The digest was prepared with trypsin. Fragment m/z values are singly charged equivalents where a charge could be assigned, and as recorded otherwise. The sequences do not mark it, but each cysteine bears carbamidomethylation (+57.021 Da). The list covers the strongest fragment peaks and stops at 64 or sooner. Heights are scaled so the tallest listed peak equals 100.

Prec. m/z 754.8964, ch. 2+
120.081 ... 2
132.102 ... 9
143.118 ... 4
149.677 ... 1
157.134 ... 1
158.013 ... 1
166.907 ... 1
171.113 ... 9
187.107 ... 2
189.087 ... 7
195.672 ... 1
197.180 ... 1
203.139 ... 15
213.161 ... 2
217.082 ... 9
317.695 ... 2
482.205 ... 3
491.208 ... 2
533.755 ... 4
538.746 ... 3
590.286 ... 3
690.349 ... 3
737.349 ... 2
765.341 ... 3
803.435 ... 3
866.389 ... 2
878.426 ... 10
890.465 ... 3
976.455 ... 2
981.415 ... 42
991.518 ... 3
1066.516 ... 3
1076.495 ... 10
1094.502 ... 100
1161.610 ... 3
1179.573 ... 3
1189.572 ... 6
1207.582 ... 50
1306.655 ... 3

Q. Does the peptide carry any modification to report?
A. No.

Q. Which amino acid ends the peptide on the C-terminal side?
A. Leucine or isoleucine, L/I.

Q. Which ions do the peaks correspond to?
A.
- 120.081: imm. F
- 132.102: y1
- 143.118: int VA-CO
- 171.113: int VA
- 189.087: a2
- 203.139: y2
- 213.161: int LV
- 217.082: b2
- 482.205: b9-H2O^2
- 491.208: b9^2
- 538.746: b10-H2O^2
- 590.286: b6
- 737.349: b7
- 866.389: b8
- 981.415: b9
- 1076.495: b10-H2O
- 1094.502: b10
- 1189.572: b11-H2O
- 1207.582: b11
- 1306.655: b12

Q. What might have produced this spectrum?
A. SETSGKFEDLLVAL (very strong)

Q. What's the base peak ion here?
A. m/z 1094.502 is b10: the first 10 residues (SETSGKFEDL), charge 1+.

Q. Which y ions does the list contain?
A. y1 and y2.

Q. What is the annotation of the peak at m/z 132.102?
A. m/z 132.102 corresponds to y1, i.e. the last residue (L), charge 1+.

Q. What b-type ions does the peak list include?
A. b2, b6, b7, b8, b9, b10, b11 and b12.